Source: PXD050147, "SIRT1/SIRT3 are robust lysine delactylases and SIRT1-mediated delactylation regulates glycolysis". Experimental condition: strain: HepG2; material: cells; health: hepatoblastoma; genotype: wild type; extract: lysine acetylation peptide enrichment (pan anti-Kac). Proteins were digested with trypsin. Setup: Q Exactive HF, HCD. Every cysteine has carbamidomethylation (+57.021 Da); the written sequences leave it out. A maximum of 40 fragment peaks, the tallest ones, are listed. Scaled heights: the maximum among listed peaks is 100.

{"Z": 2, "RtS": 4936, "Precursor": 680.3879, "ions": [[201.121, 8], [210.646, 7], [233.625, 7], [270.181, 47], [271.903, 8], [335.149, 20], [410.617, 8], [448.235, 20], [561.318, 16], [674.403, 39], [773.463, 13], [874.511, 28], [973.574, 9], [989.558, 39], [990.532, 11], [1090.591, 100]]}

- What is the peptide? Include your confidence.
  VK[+42.0106]TDTVLILCR - 0.99

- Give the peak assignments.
  201.121 = internal TV, 270.181 = b2, 335.149 = y2, 448.235 = y3, 561.318 = y4, 674.403 = y5, 773.463 = y6, 874.511 = y7, 989.558 = y8, 1090.591 = y9

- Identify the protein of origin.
  Calcyclin-binding protein (CACYBP, Q9HB71), residues 145 to 155.

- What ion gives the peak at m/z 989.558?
  That peak, m/z 989.558, is y8: the last 8 residues (DTVLILCR), charge 1+.

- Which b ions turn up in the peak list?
  b2.

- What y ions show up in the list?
  y2, y3, y4, y5, y6, y7, y8 and y9.